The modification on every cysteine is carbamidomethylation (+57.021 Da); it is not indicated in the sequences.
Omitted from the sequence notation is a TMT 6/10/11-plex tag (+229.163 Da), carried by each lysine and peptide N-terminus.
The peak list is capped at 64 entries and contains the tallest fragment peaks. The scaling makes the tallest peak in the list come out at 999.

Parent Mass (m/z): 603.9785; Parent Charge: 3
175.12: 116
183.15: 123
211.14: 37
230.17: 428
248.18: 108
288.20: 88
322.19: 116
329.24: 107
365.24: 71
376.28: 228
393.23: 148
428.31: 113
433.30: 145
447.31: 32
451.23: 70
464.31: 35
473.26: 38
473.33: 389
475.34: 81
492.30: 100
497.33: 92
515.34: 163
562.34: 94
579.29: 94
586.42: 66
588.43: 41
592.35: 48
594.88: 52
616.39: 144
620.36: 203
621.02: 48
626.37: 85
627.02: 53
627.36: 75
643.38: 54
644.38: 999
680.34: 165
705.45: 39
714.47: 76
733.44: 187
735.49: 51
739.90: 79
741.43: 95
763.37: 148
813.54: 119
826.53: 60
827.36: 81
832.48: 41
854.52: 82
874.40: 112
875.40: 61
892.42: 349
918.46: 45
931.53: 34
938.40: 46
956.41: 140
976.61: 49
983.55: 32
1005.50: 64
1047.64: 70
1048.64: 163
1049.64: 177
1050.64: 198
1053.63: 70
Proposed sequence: VVSEPIEM(+15.99)TQEFR
P(correct): 99%
Elemental formula: C76[13C]4H129N18[15N]O26S
Precursor mass error: -2.5 ppm
Intensity explained: 48%
Cleavages seen: 12 of 12
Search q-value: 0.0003
Residues whose order the peaks leave open: none
Peak assignments:
175.12: 116 = y1
183.15: 123 = unknown
211.14: 37 = unknown
230.17: 428 = intact tag
248.18: 108 = unknown
288.20: 88 = unknown
322.19: 116 = y2
329.24: 107 = b1
365.24: 71 = unknown
376.28: 228 = unknown
393.23: 148 = unknown
428.31: 113 = b2
433.30: 145 = unknown
447.31: 32 = unknown
451.23: 70 = y3
464.31: 35 = unknown
473.26: 38 = unknown
473.33: 389 = unknown
475.34: 81 = unknown
492.30: 100 = unknown
497.33: 92 = b3-18
515.34: 163 = b3
562.34: 94 = unknown
579.29: 94 = y4
586.42: 66 = unknown
588.43: 41 = unknown
592.35: 48 = unknown
594.88: 52 = unknown
616.39: 144 = a4
620.36: 203 = unknown
621.02: 48 = unknown
626.37: 85 = b4-18
627.02: 53 = unknown
627.36: 75 = unknown
643.38: 54 = unknown
644.38: 999 = b4
680.34: 165 = y5
705.45: 39 = unknown
714.47: 76 = unknown
733.44: 187 = unknown
735.49: 51 = unknown
739.90: 79 = unknown
741.43: 95 = b5
763.37: 148 = y6-64
813.54: 119 = unknown
826.53: 60 = a6
827.36: 81 = unknown
832.48: 41 = unknown
854.52: 82 = b6
874.40: 112 = unknown
875.40: 61 = unknown
892.42: 349 = y7-64
918.46: 45 = unknown
931.53: 34 = unknown
938.40: 46 = y7-18
956.41: 140 = y7
976.61: 49 = unknown
983.55: 32 = b7
1005.50: 64 = y8-64
1047.64: 70 = unknown
1048.64: 163 = unknown
1049.64: 177 = unknown
1050.64: 198 = unknown
1053.63: 70 = unknown

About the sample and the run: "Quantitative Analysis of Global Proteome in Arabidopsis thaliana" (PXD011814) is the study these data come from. The sample derives from Arabidopsis thaliana. Quantitative proteomics of Arabidopsis thaliana seedlings comparing the gr1 mutant with wild type. Samples were TMT 6-plex labelled, pooled and fractionated by high pH reverse-phase HPLC, so each run is one fraction of the mixed sample. Sample conditions: material: seedling. Digestion: trypsin. Data were collected with HCD fragmentation on Q Exactive.